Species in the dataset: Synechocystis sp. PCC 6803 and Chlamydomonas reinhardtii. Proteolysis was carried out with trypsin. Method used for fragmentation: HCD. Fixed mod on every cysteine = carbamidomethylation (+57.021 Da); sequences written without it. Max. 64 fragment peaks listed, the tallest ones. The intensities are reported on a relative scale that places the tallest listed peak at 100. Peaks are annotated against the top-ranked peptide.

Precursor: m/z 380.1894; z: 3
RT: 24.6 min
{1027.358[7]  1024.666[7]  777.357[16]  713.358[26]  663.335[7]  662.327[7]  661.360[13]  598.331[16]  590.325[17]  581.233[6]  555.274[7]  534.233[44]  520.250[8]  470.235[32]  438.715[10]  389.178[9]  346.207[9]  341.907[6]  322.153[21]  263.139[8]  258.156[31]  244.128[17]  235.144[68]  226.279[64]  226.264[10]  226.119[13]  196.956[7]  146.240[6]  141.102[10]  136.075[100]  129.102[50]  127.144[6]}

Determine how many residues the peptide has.
9 residues.

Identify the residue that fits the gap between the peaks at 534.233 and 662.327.
The match is lysine (K): gap 128.094, residue mass 128.095.

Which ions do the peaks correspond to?
322.153 (y2); 534.233 (y4); 662.327 (y5); 777.357 (y6); 389.178 (y6²⁺); 438.715 (y7²⁺); 520.250 (y8²⁺); 263.139 (b2); 258.156 (y2-CH4SO); 470.235 (y4-CH4SO); 598.331 (y5-CH4SO); 713.358 (y6-CH4SO); 235.144 (a2); 244.128 (int DK); 136.075 (imm(Y))

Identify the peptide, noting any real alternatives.
VYVDKPDM[Oxidation]R - very high

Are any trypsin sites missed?
Missed cleavages: none.

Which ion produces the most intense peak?
The signal at m/z 136.075 corresponds to imm(Y), namely the immonium ion of tyrosine.

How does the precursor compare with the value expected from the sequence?
The error is -2.2 ppm, given a calculated m/z of 380.1902.